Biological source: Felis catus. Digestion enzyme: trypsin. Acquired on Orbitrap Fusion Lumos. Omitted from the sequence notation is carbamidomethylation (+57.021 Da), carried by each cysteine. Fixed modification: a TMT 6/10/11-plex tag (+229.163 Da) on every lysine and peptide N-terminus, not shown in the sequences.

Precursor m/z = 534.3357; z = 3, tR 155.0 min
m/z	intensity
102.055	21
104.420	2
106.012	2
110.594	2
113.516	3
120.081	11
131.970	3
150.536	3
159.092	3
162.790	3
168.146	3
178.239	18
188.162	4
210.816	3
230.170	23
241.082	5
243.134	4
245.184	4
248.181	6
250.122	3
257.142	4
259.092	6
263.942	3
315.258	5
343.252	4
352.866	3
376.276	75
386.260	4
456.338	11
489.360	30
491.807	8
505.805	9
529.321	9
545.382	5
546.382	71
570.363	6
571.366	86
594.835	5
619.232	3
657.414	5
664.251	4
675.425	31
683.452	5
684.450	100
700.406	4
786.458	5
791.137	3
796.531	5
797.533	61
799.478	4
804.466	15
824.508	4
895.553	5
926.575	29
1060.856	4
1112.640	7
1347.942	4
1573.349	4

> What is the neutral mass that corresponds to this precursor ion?
That works out to 1599.985 Da: (m/z − 1.00728) × 3.

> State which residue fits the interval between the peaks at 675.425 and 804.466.
That is a gap of 129.041, so it matches glutamate (E) (residue mass 129.043).

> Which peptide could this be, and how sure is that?
1. LIDLLEEGLK - 99%

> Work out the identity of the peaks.
b4 684.45; b3 571.37; y1 376.28; y3 546.38; b5 797.53; y4 675.43; y2 489.36; b6 926.58; whole tag 230.17; immonium E 102.06; y5 804.47; b2 456.34; b8 1112.64; int(EE) 259.09; y4-H2O 657.41; int(EE-H2O) 241.08; y5-H2O 786.46; a1 315.26; int(LE) 243.13; b1 343.25; y2++ 245.18